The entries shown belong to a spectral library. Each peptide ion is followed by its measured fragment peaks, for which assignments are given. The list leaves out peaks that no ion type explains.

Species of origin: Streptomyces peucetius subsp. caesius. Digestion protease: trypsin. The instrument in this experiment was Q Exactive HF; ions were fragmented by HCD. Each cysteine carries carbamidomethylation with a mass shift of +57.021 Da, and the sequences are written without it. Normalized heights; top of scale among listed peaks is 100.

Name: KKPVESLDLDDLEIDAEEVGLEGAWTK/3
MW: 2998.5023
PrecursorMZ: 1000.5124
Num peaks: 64
215.140 9 internal LE-28
229.118 27 internal VE
230.150 6 y2-18
241.083 4 internal EE-18
243.135 12 internal LE
248.161 25 y2
257.197 13 b2
259.094 9 internal EE
300.156 7 internal IDA
312.157 4 internal ESL-18
316.114 7 internal DAE
316.151 11 internal VES
326.171 20 internal PVE
330.129 6 internal AEE
330.169 5 internal ESL
340.151 11 internal DLE-18
344.145 20 internal DLD
356.219 5 internal LEI
358.160 13 internal DLE
434.239 29 y3
453.320 5 b4
459.174 11 internal DLDD
473.188 7 internal DDLE
505.278 10 y4
562.299 48 y5
582.360 10 b5
612.320 4 b11-17^2+
620.827 16 b11^2+
641.312 11 internal PVESLD
669.384 4 b6
673.319 6 y6-18
677.364 18 b12^2+
691.341 30 y6
741.888 34 b13^2+
782.478 5 b7
798.422 7 b14^2+
798.922 7 b14^2+ 13C
804.426 20 y7
843.422 6 y8-18
847.425 4 b15-17^2+
855.950 13 b15^2+
861.447 100 y8
891.463 9 b16^2+
897.500 11 b8
955.982 11 b17^2+
960.518 53 y9
1010.582 6 b9
1071.555 10 y10-18
1089.557 33 y10
1125.606 8 b10
1200.596 6 y11-18
1218.601 23 y11
1223.609 4 b11-17
1240.653 18 b11
1289.630 26 y12
1353.716 8 b12
1354.717 13 b12 13C
1386.664 6 y13-18
1387.628 6 y13-17
1404.664 38 y13
1482.771 22 b13
1517.757 14 y14
1595.840 7 b14
1646.771 5 y15
Assignment confidence: 99%

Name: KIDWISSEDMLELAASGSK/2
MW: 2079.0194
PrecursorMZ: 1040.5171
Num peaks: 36
147.113 12 y1
159.092 18 immonium W
201.122 7 internal IS
214.191 17 a2
234.145 12 y2
242.188 6 b2
274.118 11 internal DW-28
291.166 23 y3
302.113 36 internal DW
332.106 6 internal SED
339.203 15 b3-18
340.187 7 b3-17
357.215 35 b3
378.197 43 y4
449.238 46 y5
515.297 20 a4
520.275 33 y6
543.293 10 b4
628.382 35 a5
633.357 27 y7
656.374 23 b5
762.396 20 y8
875.467 6 y9
1006.524 19 y10
1074.512 8 b9
1075.508 9 b9 13C
1121.544 16 y11
1205.539 8 b10
1250.589 7 y12
1337.633 31 y13
1406.621 16 y14-18
1424.654 100 y14
1447.651 10 b12
1537.744 28 y15
1723.826 15 y16
1838.836 25 y17
Assignment confidence: 99%

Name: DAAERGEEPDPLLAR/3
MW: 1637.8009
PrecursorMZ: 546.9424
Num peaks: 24
158.091 3 y1-17
159.077 36 a2
175.119 23 y1
183.149 11 internal PL-28
185.092 6 internal PD-28
187.071 18 b2
211.145 6 internal PL
213.087 24 internal PD
227.177 3 internal LL
229.130 7 y2-17
246.156 8 y2
285.192 16 y5^2+
359.241 21 y3
472.325 13 y4
543.250 6 b5
569.377 100 y5
684.405 7 y6
691.351 4 y12^2+
726.874 11 y13^2+
729.316 10 b7
781.461 8 y7
830.365 13 a8
858.358 19 b8
1070.442 10 b10
Assignment confidence: 99%